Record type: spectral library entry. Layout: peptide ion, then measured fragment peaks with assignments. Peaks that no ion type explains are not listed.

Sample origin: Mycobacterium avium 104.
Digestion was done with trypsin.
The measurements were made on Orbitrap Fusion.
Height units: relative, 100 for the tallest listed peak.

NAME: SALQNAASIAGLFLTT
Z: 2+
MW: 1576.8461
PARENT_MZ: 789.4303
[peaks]
(984.51 9) "b(11)"|(966.50 9) "b(11)-H2O"|(585.30 11) "b(6)"
(568.27 14) "b(6)-NH3"|(567.29 8) "b(6)-H2O"|(514.26 8) "b(5)"
(497.24 9) "b(5)-NH3"|(463.26 10) "y(4)-H2O"|(400.22 9) "b(4)"
(389.22 16) "int AGLF"|(382.21 12) "b(4)-H2O"|(362.21 11) "int FLT"
(344.20 16) "int FLT-H2O"|(334.20 8) "y(3)"|(318.18 24) "int GLF"
(316.19 20) "y(3)-H2O"|(314.15 9) "int QNA"|(272.16 15) "b(3)"
(242.15 38) "int IAG"|(221.11 66) "y(2)"|(203.10 68) "y(2)-H2O"
(159.08 32) "b(2)"|(131.08 8) "a(2)"|(120.08 100) "immonium F"
(120.07 13) "y(1)"
How sure: very strong, 99%